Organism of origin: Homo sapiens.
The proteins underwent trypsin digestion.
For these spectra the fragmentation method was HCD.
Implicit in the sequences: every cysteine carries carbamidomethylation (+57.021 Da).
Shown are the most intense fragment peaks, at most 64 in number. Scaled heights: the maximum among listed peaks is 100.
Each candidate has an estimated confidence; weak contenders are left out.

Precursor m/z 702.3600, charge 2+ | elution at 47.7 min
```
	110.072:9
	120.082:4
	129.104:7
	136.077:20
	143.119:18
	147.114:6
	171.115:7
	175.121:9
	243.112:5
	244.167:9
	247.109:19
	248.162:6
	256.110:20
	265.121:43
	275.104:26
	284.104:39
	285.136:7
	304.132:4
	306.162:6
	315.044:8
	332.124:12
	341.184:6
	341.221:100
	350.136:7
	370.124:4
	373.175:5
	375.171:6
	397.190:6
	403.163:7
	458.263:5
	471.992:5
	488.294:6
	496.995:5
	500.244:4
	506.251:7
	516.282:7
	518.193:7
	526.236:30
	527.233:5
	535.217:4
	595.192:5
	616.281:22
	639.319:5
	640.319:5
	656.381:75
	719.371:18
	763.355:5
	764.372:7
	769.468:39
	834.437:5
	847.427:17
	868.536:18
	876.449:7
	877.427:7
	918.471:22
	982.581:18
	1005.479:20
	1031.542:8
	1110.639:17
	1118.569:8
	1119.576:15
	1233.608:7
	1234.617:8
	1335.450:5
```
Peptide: EYGANVLPAFPPK via the M+1 peak
Conf.: strong, 90%
Close rivals: nothing close
Modified residues: none | Calculated mass: 1401.7293 Da | Share of listed intensity explained: 52% | Taxon: Homo sapiens | Precursor neutral mass: 1402.705 Da (M+1 peak) | Residues the ladder does not order: E1-Y2, P8-A9
Annotated peaks:
147.114 → y_1
244.167 → y_2
341.221 → y_3
488.294 → y_4
656.381 → y_6
769.468 → y_7
868.536 → y_8
982.581 → y_9
1110.639 → y_11
350.136 → b_3
535.217 → b_5
129.104 → y_1-H2O
275.104 → b_2-H2O
332.124 → b_3-H2O
403.163 → b_4-H2O
518.193 → b_5-NH3
616.281 → b_6-H2O
265.121 → a_2
243.112 → internal GAN
120.082 → imm. F
136.077 → imm. Y